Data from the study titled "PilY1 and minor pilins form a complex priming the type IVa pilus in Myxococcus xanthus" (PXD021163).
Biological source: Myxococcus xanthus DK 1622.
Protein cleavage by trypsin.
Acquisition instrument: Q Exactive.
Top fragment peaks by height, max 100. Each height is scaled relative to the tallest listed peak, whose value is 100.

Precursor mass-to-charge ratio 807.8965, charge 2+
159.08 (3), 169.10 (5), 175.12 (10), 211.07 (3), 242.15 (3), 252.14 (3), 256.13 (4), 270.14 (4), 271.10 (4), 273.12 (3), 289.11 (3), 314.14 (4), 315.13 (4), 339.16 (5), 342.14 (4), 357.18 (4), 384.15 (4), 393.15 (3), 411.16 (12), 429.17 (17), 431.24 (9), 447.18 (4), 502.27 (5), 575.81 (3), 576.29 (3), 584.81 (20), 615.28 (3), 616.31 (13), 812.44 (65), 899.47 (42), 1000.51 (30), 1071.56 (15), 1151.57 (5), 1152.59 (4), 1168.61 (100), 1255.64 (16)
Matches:
  ASGGSSPATSPVNAGQAR (prob. 0.99)
Mods: none
Molecular formula: C64H107N23O26
Calculated mass: 1613.7758 Da
Precursor mass error: +1.7 ppm
Explained intensity: 90%
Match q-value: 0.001
Protein: Serine/threonine protein kinase (MXAN_5976, Q1CZR2)
Protein's organism: Myxococcus xanthus
Residues the ladder does not order: A1-S2, P11-V12, G15-A17
Labelled peaks: b2 at 159.08; internal PA at 169.10; y1 at 175.12; internal PAT-18 at 252.14; internal SPA at 256.13; internal PAT at 270.14; b4 at 273.12; internal SGGS at 289.11; b5-18 at 342.14; internal SPAT at 357.18; b6-18 at 429.17; y4 at 431.24; b6 at 447.18; y5 at 502.27; y12-18^2 at 575.81; y12-17^2 at 576.29; y12^2 at 584.81; b8 at 615.28; y6 at 616.31; y8 at 812.44; y9 at 899.47; y10 at 1000.51; y11 at 1071.56; y12-17 at 1151.57; y12 at 1168.61; y13 at 1255.64